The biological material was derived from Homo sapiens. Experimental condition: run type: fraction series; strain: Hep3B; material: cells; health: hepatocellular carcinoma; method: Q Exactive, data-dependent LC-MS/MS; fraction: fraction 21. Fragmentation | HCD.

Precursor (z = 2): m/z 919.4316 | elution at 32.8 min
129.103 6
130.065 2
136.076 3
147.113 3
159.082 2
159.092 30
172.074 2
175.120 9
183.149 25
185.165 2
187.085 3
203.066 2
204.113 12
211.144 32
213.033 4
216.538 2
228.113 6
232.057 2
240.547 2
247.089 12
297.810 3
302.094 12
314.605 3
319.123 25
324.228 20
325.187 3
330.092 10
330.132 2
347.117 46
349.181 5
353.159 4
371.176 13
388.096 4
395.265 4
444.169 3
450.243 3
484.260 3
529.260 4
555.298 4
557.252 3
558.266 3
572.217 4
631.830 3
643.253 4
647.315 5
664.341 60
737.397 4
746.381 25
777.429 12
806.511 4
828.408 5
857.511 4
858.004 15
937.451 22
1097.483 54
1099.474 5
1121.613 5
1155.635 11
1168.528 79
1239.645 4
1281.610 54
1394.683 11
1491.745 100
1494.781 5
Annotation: [(159.09, "imm W"), (175.12, "y1"), (183.15, "internal PI-CO"), (211.14, "internal PI"), (319.12, "a2"), (324.23, "internal PIL"), (347.12, "b2"), (349.18, "y3"), (371.18, "internal C(+57.02)PI"), (395.27, "internal PILA"), (444.17, "b3"), (484.26, "internal C(+57.02)PIL"), (529.26, "a4"), (555.30, "internal PILAC(+57.02)"), (557.25, "b4"), (647.32, "y6-NH3"), (664.34, "y6"), (746.38, "y13++"), (777.43, "y7"), (937.45, "y8"), (1097.48, "y9"), (1168.53, "y10"), (1281.61, "y11"), (1394.68, "y12"), (1491.75, "y13")]
Plausible peptides:
- WC(+57.02)PILAC(+57.02)C(+57.02)IPAFSSR - 99%
Mods: carbamidomethylation on C2, carbamidomethylation on C7 and carbamidomethylation on C8 | Elemental formula: C81H124N22O21S3 | Calculated mass: 1836.8474 Da | Matched intensity: 78% | Organism: Homo sapiens | Neutral mass: 1836.849 Da | Order taken from the database: W1-C2, P10-F12